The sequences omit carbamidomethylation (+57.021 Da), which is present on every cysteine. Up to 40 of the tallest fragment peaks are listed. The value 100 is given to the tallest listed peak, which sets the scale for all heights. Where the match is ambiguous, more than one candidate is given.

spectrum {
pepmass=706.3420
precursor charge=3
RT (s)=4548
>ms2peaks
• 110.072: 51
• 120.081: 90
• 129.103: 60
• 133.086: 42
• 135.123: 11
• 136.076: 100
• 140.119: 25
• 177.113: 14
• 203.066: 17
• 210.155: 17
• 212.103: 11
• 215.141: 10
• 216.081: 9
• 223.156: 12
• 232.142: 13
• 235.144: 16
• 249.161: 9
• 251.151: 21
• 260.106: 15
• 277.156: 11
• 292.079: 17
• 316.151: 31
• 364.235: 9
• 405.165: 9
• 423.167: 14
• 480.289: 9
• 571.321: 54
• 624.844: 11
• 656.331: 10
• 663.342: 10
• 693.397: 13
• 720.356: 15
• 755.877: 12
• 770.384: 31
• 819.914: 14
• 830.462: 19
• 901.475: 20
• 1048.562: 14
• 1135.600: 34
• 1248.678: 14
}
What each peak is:
* 210.16 = y(2)
* 480.29 = y(5)
* 693.40 = y(7)
* 830.46 = y(8)
* 1048.56 = y(10)
* 1135.60 = y(11)
* 1248.68 = y(12)
* 624.84 = y(12)++
* 770.38 = y(14)++
* 819.91 = y(15)++
* 203.07 = b(2)
* 316.15 = b(3)
* 135.12 = y(1)-H2O
* 249.16 = internal IY-CO
* 260.11 = internal VC
* 277.16 = internal IY
* 292.08 = internal CM
* 405.17 = internal CMI
* 110.07 = immonium H
* 120.08 = immonium F
* 136.08 = immonium Y
Matches: {"SDIYVCMISFAHNVAAQGK[Label:13C(6)]": "fairly high, 90%"}
Bonds covered: 11 of 18 | Protein: Rab GDP dissociation inhibitor beta (Gdi2, Q61598) | Taxon: Mus musculus | Measured neutral mass: 2116.004 Da | Order not fixed by the main ion series: S1-D2, C6-M7, F10-A11, N13-V14, A15-Q17, G18-K19

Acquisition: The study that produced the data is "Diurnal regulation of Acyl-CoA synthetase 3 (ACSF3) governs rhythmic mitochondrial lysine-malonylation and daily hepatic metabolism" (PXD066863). organism=Mus musculus. Conditions of this sample: material: liver; genotype: Acsf3 knockdown (sh-Acsf3); time: 21 hour; extract: anti-malonyl-lysine antibody enrichment; spike-in: heavy SILAC liver reference mix. The proteins were cleaved with trypsin. Acquired on Orbitrap Exploris 480 with HCD.